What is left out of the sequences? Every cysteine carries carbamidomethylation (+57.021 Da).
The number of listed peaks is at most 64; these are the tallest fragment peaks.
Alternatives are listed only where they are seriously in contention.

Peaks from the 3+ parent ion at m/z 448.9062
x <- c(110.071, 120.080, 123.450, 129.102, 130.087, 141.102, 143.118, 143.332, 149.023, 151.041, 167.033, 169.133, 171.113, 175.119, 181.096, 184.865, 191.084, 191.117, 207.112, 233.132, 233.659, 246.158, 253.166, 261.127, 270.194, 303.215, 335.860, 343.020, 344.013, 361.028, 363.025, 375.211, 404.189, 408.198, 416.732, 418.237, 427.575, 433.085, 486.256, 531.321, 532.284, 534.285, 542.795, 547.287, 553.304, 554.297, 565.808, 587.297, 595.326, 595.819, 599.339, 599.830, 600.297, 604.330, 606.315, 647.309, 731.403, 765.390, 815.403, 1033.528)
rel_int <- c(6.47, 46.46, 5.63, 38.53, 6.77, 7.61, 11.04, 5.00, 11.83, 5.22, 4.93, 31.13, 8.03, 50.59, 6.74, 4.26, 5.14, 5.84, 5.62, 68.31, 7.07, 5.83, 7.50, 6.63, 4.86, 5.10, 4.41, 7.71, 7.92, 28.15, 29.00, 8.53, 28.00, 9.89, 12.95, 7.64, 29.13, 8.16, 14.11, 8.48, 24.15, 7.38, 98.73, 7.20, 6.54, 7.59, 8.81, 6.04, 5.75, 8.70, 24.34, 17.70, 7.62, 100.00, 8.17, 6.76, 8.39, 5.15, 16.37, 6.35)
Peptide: M[+15.9949]LIRPADKNDR (firm, 99%)
Mods: oxidation on M1 | Formula: C55H97N19O18S | Mass error: -0.9 ppm | Observed mass: 1343.697 Da
Explained peaks: 175.12 = y(1), 233.13 = a(2), 261.13 = b(2), 404.19 = y(3), 408.20 = y(7)^2, 427.58 = parent-CH4SO^3, 486.26 = y(8)^2, 532.28 = y(4), 534.29 = y(9)-NH3^2, 542.80 = y(9)^2, 599.34 = y(10)^2, 647.31 = y(5), 815.40 = y(7)

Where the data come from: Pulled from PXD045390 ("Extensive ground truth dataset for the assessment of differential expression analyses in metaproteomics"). Proteolysis was carried out with trypsin. The spectra come from Orbitrap Exploris 480, and fragmentation was by HCD.